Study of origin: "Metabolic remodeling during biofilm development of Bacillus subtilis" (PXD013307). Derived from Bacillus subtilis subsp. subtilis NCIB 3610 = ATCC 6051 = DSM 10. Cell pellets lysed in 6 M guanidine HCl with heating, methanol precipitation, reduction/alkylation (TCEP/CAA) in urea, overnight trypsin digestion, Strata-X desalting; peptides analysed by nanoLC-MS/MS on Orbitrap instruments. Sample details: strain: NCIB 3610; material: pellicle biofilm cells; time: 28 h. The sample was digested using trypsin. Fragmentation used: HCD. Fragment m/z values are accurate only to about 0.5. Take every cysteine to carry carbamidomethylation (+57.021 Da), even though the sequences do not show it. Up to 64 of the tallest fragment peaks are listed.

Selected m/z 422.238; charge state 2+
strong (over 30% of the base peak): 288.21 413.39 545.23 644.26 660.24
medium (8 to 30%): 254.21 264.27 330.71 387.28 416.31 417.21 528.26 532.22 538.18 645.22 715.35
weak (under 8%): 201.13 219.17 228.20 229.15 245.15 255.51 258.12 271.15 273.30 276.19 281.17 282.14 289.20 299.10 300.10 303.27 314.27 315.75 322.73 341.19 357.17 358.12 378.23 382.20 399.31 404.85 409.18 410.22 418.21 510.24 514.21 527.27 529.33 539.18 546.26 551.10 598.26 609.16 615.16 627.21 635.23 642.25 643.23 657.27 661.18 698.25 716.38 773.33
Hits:
1. QAVQELR, probability 0.98
Elemental formula: C35H62N12O12 | Monoisotopic mass: 842.4610 Da | Cleavages seen: 5 of 6 | Organism: Bacillus subtilis | Stretches of unproven order: L6-R7
Peak identities:
288.21	y2
417.21	y3
545.23	y4
644.26	y5
715.35	y6
299.10	b3
527.27	y4-H2O
264.27	y4-H2O^2
281.17	b3-H2O
282.14	b3-NH3
409.18	b4-H2O
538.18	b5-H2O
528.26	y4-NH3 or a5
413.39	precursor-H2O^2
418.21	y3 iso1
546.26	y4 iso1
645.22	y5 iso1
716.38	y6 iso1